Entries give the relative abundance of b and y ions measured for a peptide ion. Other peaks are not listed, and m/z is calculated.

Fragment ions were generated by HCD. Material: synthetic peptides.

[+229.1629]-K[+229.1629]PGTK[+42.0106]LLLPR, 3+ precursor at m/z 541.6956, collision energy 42
506.831:1.000 <b5^2+> / 563.373:0.900 <b6^2+> /
1036.651:0.880 <y9> / 294.218:0.360 <b1^2+> /
619.915:0.350 <b7^2+> / 272.172:0.330 <y2> /
175.119:0.270 <y1> / 498.340:0.240 <y4> /
587.428:0.240 <b1> / 611.424:0.210 <y5> /
385.256:0.180 <y3> / 939.599:0.120 <y8> /
518.829:0.110 <y9^2+> / 421.779:0.100 <b4^2+> /
781.529:0.100 <y6> / 676.458:0.070 <b8^2+> /
882.577:0.060 <y7> / 371.255:0.040 <b3^2+> /
1012.656:0.040 <b5> / 1125.740:0.040 <b6> /
842.550:0.030 <b4>

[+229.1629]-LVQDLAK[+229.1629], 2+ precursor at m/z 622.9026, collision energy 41
343.254:1.000 <b1> / 685.408:0.930 <b4> /
376.276:0.640 <y1> / 560.397:0.620 <y3> /
442.323:0.480 <b2> / 447.313:0.360 <y2> /
902.551:0.350 <y6> / 803.482:0.270 <y5> /
570.381:0.260 <b3> / 675.424:0.250 <y4> /
798.492:0.240 <b5> / 869.529:0.180 <b6>

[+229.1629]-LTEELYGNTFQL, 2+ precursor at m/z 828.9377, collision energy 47
702.387:1.000 <b4> / 573.345:0.390 <b3> /
815.471:0.340 <b5> / 343.254:0.250 <b1> /
444.302:0.150 <b2> / 132.102:0.070 <y1> /
978.535:0.060 <b6> / 1035.556:0.050 <b7> /
260.160:0.020 <y2> / 1149.599:0.020 <b8>

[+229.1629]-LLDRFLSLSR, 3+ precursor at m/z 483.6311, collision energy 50
175.119:1.000 <y1> / 343.254:0.920 <b1> /
571.365:0.710 <b3> / 462.267:0.500 <y4> /
456.338:0.400 <b2> / 364.237:0.330 <b4^2+> /
575.351:0.270 <y5> / 262.151:0.220 <y2> /
722.420:0.200 <y6> / 375.235:0.140 <y3> /
439.764:0.060 <y7^2+> / 437.771:0.040 <b5^2+> /
874.535:0.040 <b5> / 494.313:0.030 <b6^2+> /
537.829:0.020 <b7^2+> / 553.819:0.010 <y9^2+> /
727.466:0.010 <b4> / 987.619:0.010 <b6>

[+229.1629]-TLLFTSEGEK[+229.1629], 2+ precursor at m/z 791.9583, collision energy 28
557.386:1.000 <b3> / 376.276:0.667 <y1> /
444.302:0.667 <b2> / 562.340:0.667 <y3> /
879.462:0.667 <y6> / 1026.531:0.667 <y7> /
331.218:0.333 <b1> / 704.454:0.333 <b4> /
778.414:0.333 <y5>

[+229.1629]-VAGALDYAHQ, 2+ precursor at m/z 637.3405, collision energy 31
284.135:1.000 <y2> / 990.546:0.680 <b8> /
756.445:0.620 <b6> / 564.306:0.380 <b9^2+> /
919.509:0.280 <b7> / 329.239:0.170 <b1> /
147.076:0.160 <y1> / 355.172:0.150 <y3> /
518.236:0.150 <y4> / 528.334:0.130 <b4> /
641.418:0.100 <b5> / 400.276:0.090 <b2> /
457.297:0.040 <b3> / 945.442:0.030 <y9> /
633.263:0.020 <y5> / 1127.605:0.020 <b9> /
874.405:0.010 <y8>

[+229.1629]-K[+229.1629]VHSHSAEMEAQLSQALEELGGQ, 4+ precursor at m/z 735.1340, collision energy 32
598.650:1.000 <b12^3+> / 897.472:1.000 <b12^2+> /
731.721:0.990 <b16^3+> / 147.076:0.930 <y1> /
833.443:0.710 <b11^2+> / 532.285:0.600 <b10^3+> /
555.964:0.590 <b11^3+> / 797.924:0.560 <b10^2+> /
204.098:0.480 <y2> / 636.345:0.480 <b13^3+> /
261.119:0.430 <y3> / 667.883:0.370 <b8^2+> /
954.014:0.300 <b13^2+> / 665.356:0.260 <b14^3+> /
733.403:0.250 <b9^2+> / 374.203:0.240 <y4> /
708.042:0.200 <b15^3+> / 997.530:0.190 <b14^2+> /
445.591:0.170 <b8^3+> / 1097.078:0.160 <b16^2+> /
489.271:0.130 <b9^3+> / 503.246:0.090 <y5> /
769.416:0.090 <b17^3+>

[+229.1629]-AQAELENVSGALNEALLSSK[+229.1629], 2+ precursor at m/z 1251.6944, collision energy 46
629.346:1.000 <b4> / 429.266:0.960 <b2> /
301.207:0.780 <b1> / 500.303:0.520 <b3> /
742.430:0.300 <b5> / 550.340:0.270 <y3> /
871.472:0.270 <b6> / 985.515:0.250 <b7> /
376.276:0.240 <y1> / 463.308:0.210 <y2> /
663.424:0.130 <y4> / 1084.584:0.050 <b8> /
776.508:0.040 <y5> / 847.545:0.020 <y6> /
1171.616:0.020 <b9> / 1228.637:0.020 <b10> /
976.588:0.010 <y7>

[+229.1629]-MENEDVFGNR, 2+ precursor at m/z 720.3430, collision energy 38
848.366:1.000 <b5> / 592.320:0.800 <y5> /
175.119:0.370 <y1> / 361.211:0.250 <b1> /
947.434:0.230 <b6> / 490.253:0.210 <b2> /
733.339:0.140 <b4> / 950.433:0.140 <y8> /
604.296:0.130 <b3> / 707.347:0.130 <y6> /
493.252:0.120 <y4> / 1079.475:0.090 <y9> /
346.183:0.080 <y3> / 1094.503:0.070 <b7> /
289.162:0.050 <y2> / 836.390:0.040 <y7> /
1151.524:0.040 <b8>

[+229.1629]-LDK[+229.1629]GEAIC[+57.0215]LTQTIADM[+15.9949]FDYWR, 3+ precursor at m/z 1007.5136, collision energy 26
729.923:1.000 <b9^2+> / 895.000:1.000 <b12^2+> /
844.476:0.944 <b11^2+> / 780.447:0.778 <b10^2+> /
593.366:0.667 <b7^2+> / 951.542:0.667 <b13^2+> /
1044.574:0.611 <b15^2+> / 1119.456:0.611 <y8> /
673.381:0.556 <b8^2+> / 987.061:0.500 <b14^2+> /
524.262:0.444 <y3> / 933.392:0.333 <y6> /
1048.419:0.333 <y7> / 458.281:0.222 <b2> /
501.305:0.222 <b5^2+> / 536.824:0.222 <b6^2+> /
1249.140:0.222 <b18^2+> / 175.119:0.167 <y1> /
361.198:0.167 <y2> / 1232.541:0.167 <y9> /
1333.588:0.167 <y10> / 639.289:0.111 <y4> /
786.357:0.111 <y5> / 731.327:0.056 <y11^2+> /
1118.092:0.056 <b16^2+> / 1282.130:0.056 <y19^2+>

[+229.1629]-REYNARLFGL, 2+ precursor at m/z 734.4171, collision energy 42
678.377:1.000 <b3> / 510.283:0.357 <b6^2+> /
386.271:0.300 <b1> / 863.457:0.271 <b5> /
189.123:0.229 <y2> / 1082.563:0.229 <y9> /
515.314:0.186 <b2> / 953.520:0.186 <y8> /
132.102:0.157 <y1> / 605.377:0.129 <y5> /
668.870:0.129 <b9^2+> / 676.414:0.114 <y6> /
336.192:0.100 <y3> / 792.420:0.100 <b4> /
432.232:0.071 <b5^2+> / 790.457:0.071 <y7> /
640.359:0.057 <b8^2+>

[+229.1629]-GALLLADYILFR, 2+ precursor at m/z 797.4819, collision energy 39
711.419:1.000 <y5> / 175.119:0.870 <y1> /
471.313:0.740 <b3> / 883.545:0.740 <b7> /
358.229:0.730 <b2> / 584.397:0.720 <b4> /
287.192:0.350 <b1> / 697.481:0.300 <b5> /
1046.608:0.230 <b8> / 322.187:0.170 <y2> /
1010.567:0.140 <y8> / 768.518:0.130 <b6> /
435.271:0.120 <y3> / 897.483:0.120 <y7> /
1123.651:0.120 <y9> / 1159.692:0.080 <b9> /
826.446:0.070 <y6> / 1236.735:0.070 <y10> /
1307.772:0.040 <y11> / 1272.776:0.030 <b10> /
1419.845:0.020 <b11>

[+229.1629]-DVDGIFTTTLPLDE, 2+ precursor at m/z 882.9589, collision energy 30
473.224:1.000 <y4> / 729.398:0.260 <b5> /
876.466:0.180 <b6> / 559.292:0.150 <b3> /
1179.609:0.130 <b9> / 263.087:0.110 <y2> /
1292.694:0.110 <b10> / 586.308:0.070 <y5> /
977.514:0.070 <b7> / 376.171:0.060 <y3> /
1078.562:0.060 <b8> / 616.314:0.050 <b4> /
345.197:0.020 <b1> / 444.266:0.020 <b2> /
148.060:0.010 <y1>

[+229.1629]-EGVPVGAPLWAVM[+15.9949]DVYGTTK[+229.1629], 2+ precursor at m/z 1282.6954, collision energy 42
416.234:1.000 <b2> / 515.303:1.000 <b3> /
359.213:0.330 <b1> / 376.276:0.290 <y1> /
635.393:0.230 <y4> / 477.323:0.210 <y2> /
768.445:0.210 <b6> / 839.482:0.170 <b7> /
798.456:0.160 <y5> / 711.424:0.130 <b5> /
897.524:0.110 <y6> / 578.371:0.090 <y3> /
612.355:0.080 <b4> / 1012.551:0.040 <y7> /
1049.619:0.040 <b9> / 936.535:0.020 <b8> /
1306.736:0.010 <b11>